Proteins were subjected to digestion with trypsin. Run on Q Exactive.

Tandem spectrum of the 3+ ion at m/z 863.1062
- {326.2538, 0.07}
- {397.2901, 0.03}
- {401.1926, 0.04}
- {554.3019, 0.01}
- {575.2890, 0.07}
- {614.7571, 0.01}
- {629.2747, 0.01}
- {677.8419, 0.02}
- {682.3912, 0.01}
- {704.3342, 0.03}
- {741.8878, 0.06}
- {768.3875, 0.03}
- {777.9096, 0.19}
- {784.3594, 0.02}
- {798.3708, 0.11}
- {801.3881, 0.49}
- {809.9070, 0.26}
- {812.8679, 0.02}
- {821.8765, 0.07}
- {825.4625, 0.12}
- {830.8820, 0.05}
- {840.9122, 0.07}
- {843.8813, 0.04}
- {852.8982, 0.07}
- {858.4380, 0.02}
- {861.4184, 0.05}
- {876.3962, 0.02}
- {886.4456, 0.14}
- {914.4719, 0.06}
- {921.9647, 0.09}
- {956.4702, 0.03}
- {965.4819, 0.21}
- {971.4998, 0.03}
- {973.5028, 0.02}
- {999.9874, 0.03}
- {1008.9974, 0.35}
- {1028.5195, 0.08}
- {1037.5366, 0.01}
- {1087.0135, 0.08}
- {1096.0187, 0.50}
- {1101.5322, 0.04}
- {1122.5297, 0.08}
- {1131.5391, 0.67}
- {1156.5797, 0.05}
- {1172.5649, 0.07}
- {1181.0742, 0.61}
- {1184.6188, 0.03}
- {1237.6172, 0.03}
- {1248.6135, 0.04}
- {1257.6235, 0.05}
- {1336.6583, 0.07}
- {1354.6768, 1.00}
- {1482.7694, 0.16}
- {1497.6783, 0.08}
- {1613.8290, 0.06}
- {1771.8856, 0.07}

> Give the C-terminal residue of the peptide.
R (arginine).

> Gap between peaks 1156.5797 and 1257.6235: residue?
The gap comes to 101.0438. The residue that fits is threonine (T), residue mass 101.0477.

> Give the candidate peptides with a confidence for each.
IIVAC(pam)SSAGTMKPTQNLPEGQQSR [probable, 90%]

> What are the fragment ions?
ion	m/z
y_12	1354.6768
y_21++	1131.5391
y_22++	1181.0742
y_20++	1096.0187
y_7	801.3881
y_19++	1008.9974
y_18++	965.4819
y_13	1482.7694
y_16++	886.4456
y_17++	921.9647
y_9	1028.5195
y_21-H2O++	1122.5297
y_20-H2O++	1087.0135
y_22-NH3++	1172.5649
y_12-H2O	1336.6583
y_5	575.2890
y_16	1771.8856
y_13++	741.8878
y_8	914.4719
y_10	1156.5797
y_11	1257.6235
y_6	704.3342
y_23++	1237.6172
y_19-H2O++	999.9874
y_7-NH3	784.3594
y_12++	677.8419

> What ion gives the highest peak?
m/z: 1354.6768 | Ion: y_12 | Description: the last 12 residues (PTQNLPEGQQSR), charge 1+

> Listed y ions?
y5, y6, y7, y8, y9, y10, y11, y12, y13, y16, y17, y18, y19, y20, y21, y22 and y23.